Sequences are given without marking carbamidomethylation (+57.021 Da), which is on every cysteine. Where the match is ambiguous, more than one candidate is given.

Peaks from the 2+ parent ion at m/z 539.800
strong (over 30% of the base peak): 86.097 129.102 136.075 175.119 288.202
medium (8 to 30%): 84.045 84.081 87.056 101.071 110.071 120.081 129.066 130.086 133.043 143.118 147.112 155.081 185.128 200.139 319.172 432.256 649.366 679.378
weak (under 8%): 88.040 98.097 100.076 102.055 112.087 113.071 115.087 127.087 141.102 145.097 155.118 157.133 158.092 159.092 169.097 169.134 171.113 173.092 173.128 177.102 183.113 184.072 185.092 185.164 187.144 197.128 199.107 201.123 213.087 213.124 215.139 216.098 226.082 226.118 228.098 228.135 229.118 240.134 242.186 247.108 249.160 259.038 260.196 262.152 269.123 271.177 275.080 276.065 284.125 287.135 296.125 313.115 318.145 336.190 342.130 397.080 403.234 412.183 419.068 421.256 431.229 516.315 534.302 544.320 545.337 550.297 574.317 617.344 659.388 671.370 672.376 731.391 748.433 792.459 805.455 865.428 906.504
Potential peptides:
1) ATNLYLDLR	99%
Mods: none | Molecular formula: C48H79N13O15 | Intensity explained: 38% | Backbone bonds with an ion: 7 of 8 | Protein match: EGF domain-specific O-linked N-acetylglucosamine transferase (EOGT, Q5NDL2) | Location: 156-164 | Taxon: Homo sapiens | Order taken from the database: A1-T2
Interpreted peaks:
ion	m/z
immonium L/I	86.097
immonium N	87.056
immonium D	88.040
immonium R-NH3	112.087
immonium Y	136.075
a2	145.097
b2-H2O	155.081
y1-NH3	158.092
b2	173.092
y1	175.119
b3-H2O	269.123
y2-NH3	271.177
b3	287.135
y2	288.202
y3	403.234
y4	516.315
y5	679.378
y6	792.459
y7	906.504

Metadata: The sample was taken from Homo sapiens. Sample conditions: strain: HBLAK; material: cultured cells; genotype: empty vector control; health: benign urothelial; medium: CnT-Prime epithelial culture medium. Digestion protease: trypsin. The mass spectrometer used was Q Exactive, with HCD as the fragmentation method.